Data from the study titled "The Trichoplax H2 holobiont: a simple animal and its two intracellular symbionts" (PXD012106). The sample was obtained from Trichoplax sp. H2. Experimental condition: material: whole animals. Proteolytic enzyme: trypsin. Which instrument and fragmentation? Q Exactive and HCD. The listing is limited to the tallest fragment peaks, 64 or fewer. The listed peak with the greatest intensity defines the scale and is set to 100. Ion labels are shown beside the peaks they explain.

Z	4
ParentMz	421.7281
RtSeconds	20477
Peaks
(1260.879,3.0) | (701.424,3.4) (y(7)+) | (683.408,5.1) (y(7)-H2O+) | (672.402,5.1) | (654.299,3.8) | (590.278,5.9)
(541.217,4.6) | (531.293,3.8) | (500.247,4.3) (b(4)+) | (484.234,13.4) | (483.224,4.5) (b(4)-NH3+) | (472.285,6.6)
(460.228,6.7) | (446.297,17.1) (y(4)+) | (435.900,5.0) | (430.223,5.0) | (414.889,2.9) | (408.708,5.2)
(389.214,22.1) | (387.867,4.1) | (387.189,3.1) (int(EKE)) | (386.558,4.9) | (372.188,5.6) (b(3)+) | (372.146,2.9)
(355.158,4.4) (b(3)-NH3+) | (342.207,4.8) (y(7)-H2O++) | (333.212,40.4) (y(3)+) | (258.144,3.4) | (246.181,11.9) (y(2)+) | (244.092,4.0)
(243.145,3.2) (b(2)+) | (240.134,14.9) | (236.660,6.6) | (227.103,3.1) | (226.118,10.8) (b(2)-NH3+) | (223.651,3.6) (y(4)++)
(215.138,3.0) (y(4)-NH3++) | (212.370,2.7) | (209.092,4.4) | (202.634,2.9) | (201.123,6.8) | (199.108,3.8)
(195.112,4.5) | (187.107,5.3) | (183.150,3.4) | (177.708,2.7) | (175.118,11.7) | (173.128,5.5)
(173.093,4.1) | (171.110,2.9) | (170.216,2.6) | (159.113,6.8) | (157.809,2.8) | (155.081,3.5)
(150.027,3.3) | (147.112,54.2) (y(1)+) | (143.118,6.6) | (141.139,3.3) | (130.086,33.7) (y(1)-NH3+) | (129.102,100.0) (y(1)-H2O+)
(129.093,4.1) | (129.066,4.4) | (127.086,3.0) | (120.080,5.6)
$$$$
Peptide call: KNEQPEKEPGTLSVK, 99%
Precursor mass error: -0.4 ppm; Matched intensity: 56%; Bond coverage: 8 of 14; Source protein: Calpain catalytic domain-containing protein (TRIADDRAFT_36865, B3RIE5); Position in protein: 623-637; Neutral mass: 1682.883 Da